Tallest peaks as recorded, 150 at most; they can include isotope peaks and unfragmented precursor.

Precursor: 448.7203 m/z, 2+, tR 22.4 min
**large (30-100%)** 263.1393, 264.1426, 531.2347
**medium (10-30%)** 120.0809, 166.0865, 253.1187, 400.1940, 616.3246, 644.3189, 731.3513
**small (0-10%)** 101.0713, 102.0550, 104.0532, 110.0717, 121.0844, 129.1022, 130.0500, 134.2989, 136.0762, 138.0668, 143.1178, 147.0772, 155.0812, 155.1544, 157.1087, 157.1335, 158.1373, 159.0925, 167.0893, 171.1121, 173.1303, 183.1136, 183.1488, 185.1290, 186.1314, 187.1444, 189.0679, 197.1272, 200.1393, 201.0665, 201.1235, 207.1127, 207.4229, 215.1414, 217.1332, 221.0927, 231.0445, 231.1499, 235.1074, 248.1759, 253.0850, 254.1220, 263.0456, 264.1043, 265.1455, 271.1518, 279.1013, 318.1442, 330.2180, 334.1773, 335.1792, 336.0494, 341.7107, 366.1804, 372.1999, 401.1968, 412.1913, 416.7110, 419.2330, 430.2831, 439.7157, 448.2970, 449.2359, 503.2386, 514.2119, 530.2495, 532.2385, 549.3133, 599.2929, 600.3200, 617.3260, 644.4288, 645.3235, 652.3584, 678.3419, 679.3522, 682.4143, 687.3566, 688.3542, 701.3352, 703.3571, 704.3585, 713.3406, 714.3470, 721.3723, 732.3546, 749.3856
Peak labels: 102.0550 Imm-E, 104.0532 Imm-M, 120.0809 Imm-F, 121.0844 Imm-F M+1, 166.0865 y1, 167.0893 y1 M+1, 173.1303 internal IS-CO, 183.1136 internal IS-H2O, 201.1235 internal IS, 235.1074 y2-H2O, 253.1187 y2, 254.1220 y2 M+1, 271.1518 b2, 366.1804 b6(2+), 372.1999 a3, 400.1940 b3, 401.1968 b3 M+1, 439.7157 p-H2O(2+), 503.2386 a4, 514.2119 b4-NH3, 531.2347 b4, 532.2385 b4 M+1, 616.3246 a5, 617.3260 a5 M+1, 644.3189 b5, 645.3235 b5 M+1, 703.3571 a6, 704.3585 a6 M+1, 713.3406 b6-H2O, 714.3470 b6-H2O M+1, 731.3513 b6, 732.3546 b6 M+1
Rank 1: RNEMISF, 0.95
Chemical formula: C38H61N11O12S
Theoretical neutral mass: 895.4222 Da
Precursor mass error: +4.3 ppm
Intensity explained: 51%
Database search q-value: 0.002
Neutral mass: 895.426 Da
Termini: one end was not made by the enzyme
Residues the ladder does not order: R1-N2

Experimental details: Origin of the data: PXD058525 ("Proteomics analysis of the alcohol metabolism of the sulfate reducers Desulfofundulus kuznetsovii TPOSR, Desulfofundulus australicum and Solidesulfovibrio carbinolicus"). Recorded for this sample: organism: Desulfofundulus kuznetsovii; strain: TPOSR; material: cells; genotype: wild type; treatment: electron donor: lactate (control); dose: 20 mM; time: mid-exponential phase; setting: 55 °C. Proteolytic enzyme: trypsin. Fragment spectra were generated by HCD and measured on Orbitrap Exploris 480.